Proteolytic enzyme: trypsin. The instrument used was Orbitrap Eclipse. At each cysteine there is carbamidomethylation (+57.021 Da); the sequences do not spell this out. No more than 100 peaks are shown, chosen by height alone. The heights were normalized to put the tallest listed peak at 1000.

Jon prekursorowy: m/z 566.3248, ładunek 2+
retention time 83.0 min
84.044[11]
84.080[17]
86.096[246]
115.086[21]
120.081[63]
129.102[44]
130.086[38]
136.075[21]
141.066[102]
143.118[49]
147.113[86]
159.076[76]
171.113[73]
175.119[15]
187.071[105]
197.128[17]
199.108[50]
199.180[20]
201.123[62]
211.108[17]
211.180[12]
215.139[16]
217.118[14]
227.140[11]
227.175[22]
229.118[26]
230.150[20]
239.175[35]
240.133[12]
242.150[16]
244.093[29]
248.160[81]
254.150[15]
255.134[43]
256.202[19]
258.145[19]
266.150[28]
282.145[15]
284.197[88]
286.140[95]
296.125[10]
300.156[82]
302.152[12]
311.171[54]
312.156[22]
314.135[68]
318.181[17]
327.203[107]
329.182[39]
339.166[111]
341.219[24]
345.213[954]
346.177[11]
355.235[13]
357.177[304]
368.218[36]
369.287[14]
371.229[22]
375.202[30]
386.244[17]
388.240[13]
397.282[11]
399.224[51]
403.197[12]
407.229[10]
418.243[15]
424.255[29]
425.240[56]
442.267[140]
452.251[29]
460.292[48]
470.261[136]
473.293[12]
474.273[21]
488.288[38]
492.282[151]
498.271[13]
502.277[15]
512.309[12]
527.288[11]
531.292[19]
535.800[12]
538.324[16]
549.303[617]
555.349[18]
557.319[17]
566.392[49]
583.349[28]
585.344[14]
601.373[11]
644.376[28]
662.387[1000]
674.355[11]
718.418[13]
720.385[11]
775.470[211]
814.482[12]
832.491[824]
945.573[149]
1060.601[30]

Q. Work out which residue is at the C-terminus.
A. Lysine (K)

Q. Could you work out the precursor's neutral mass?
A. 1130.635 Da, obtained as 2 × (m/z − 1.00728).

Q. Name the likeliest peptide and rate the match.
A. ADLGILGFPTK
Probability correct: 99%

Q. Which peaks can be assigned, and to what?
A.
mz,ion
662.387,y(6)
345.213,y(3)
832.491,y(8)
549.303,y(5)
357.177,b(4)
86.096,Imm-L/I
775.470,y(7)
492.282,y(4)
945.573,y(9)
442.267,a(5)
470.261,b(5)
339.166,b(4)-H2O
327.203,y(3)-H2O
187.071,b(2)
286.140,internal DLG
284.197,internal LGI
147.113,y(1)
300.156,b(3)
248.160,y(2)
159.076,a(2)
171.113,internal LG
120.081,Imm-F
201.123,internal DL-CO
399.224,internal DLGI
199.108,internal PT
143.118,internal LG-CO
129.102,y(1)-H2O
329.182,a(4)
130.086,y(1)-NH3
1060.601,y(10)
452.251,b(5)-H2O
644.376,y(6)-H2O
266.150,y(5)-H2O++
583.349,b(6)
229.118,internal DL
341.219,internal GILG
227.175,internal IL
474.273,y(4)-H2O
230.150,y(2)-H2O
199.180,internal IL-CO
531.292,y(5)-H2O
555.349,a(6)
318.181,internal LGF
84.080,Imm-K-NH3
557.319,parent-H2O++
282.145,b(3)-H2O
388.240,y(7)++
814.482,y(8)-H2O
302.152,internal GFP
403.197,internal GFPT
473.293,y(9)++
346.177,internal FPT
397.282,internal LGIL

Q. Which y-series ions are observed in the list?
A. y1, y2, y3, y4, y5, y6, y7, y8, y9 and y10.

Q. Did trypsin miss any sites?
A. It has none.

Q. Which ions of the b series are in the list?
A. b2, b3, b4, b5 and b6.

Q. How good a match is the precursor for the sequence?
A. The deviation from the calculated m/z of 566.3241 is +1.3 ppm.